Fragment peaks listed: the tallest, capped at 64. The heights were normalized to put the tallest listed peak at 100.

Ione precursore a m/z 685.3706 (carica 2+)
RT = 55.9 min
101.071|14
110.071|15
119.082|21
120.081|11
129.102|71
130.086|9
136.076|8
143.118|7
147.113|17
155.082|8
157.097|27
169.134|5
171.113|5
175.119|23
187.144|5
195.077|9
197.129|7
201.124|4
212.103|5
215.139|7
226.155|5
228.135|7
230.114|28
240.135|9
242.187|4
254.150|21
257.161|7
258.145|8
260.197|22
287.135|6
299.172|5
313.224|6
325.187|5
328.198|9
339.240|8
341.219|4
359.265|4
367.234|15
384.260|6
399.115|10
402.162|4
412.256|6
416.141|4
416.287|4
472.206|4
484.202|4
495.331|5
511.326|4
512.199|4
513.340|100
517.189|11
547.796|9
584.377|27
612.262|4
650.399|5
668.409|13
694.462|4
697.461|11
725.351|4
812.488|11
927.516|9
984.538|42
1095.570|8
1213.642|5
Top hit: [Carbamyl]-ITQGDDLAPGVLK
Confidence: probable, 90%
Modifications: carbamylation on the N-terminus
Molecular formula: C59H100N16O21
Theoretical neutral mass: 1368.7249 Da
Error: +1.3 ppm
Share of listed intensity explained: 66%
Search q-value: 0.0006
Neutral mass: 1368.727 Da
Order not fixed by the main ion series: none
Ion assignments:
y5+: 513.340
a1+: 129.102
y10+: 984.538
TQ internal: 230.114
y6+: 584.377
b1+: 157.097
y2+: 260.197
PGV internal: 254.150
y1+: 147.113
PGVL internal: 367.234
immonium Q: 101.071
y7+: 697.461
y8+: 812.488
y9+: 927.516
y11-H2O++: 547.796
y1-NH3+: 130.086
b2-H2O+: 240.135
PG internal: 155.082
b2+: 258.145
y11-NH3+: 1095.570
TQG internal: 287.135
TQ-H2O internal: 212.103
APGV internal: 325.187
y12+: 1213.642
TQGD internal: 402.162
y4+: 416.287
y2-H2O+: 242.187
y3+: 359.265
QGDD internal: 416.141

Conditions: Enzyme used for proteolysis: trypsin. The spectra were recorded with HCD fragmentation.